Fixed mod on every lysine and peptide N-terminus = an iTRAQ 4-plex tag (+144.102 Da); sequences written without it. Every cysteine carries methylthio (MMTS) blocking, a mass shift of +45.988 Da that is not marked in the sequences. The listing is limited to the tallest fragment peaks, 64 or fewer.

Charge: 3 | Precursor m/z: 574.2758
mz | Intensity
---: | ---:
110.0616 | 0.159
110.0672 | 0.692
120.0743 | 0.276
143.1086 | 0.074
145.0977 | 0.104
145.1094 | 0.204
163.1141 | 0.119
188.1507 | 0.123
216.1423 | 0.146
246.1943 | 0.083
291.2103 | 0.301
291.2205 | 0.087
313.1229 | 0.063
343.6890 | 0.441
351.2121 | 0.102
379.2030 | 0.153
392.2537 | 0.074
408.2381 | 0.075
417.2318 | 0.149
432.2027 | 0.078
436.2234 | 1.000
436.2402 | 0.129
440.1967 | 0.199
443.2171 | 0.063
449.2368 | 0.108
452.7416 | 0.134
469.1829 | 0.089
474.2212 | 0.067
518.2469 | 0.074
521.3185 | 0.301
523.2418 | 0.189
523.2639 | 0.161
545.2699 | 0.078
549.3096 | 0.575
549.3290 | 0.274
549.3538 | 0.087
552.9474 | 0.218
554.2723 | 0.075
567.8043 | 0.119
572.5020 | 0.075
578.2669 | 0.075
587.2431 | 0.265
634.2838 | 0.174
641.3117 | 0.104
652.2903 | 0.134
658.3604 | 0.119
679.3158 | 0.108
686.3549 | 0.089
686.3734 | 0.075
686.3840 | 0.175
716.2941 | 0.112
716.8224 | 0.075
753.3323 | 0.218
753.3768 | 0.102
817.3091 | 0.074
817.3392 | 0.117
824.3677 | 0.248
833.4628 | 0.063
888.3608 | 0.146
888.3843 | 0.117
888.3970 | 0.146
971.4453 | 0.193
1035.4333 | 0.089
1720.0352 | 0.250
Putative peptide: AYGIHFATEM[Oxidation]CK
Confidence: confident, 99%
Alternatives: none found
PTMs: oxidation on M10 | Theoretical neutral mass: 1719.8026 Da | Bond coverage: 11 of 11 | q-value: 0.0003
Peak identities: y1 291.2103 | y3 587.2431 | y4 716.2941 | y5 817.3392 | y6 888.3843 | y7 1035.4333 | y11^2 753.3323 | b1 216.1423 | b2 379.2030 | b3 436.2234 | b4 549.3096 | b5 686.3734 | b5^2 343.6890 | b6^2 417.2318 | b7^2 452.7416 | b10^2 641.3117 | y3-CH4SO 523.2418 | y4-CH4SO 652.2903 | y6-CH4SO 824.3677 | y7-CH4SO 971.4453 | y9-H2O^2 634.2838 | a1 188.1507 | a2 351.2121 | a3 408.2381 | a4 521.3185 | intact tag 145.1094

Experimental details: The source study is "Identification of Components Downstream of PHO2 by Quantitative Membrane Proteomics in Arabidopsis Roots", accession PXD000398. Organism of origin: Arabidopsis thaliana. Root membrane proteins were digested with trypsin, labelled with iTRAQ 4-plex and fractionated by SCX. LC-MS/MS ran on a Waters Q-TOF Premier (replicate 1) or an AB SCIEX TripleTOF 5600 (replicates 2 and 3). Sample details: material: root; fraction: SCX fraction 48. The digest was prepared with trypsin. MS used: TripleTOF 5600.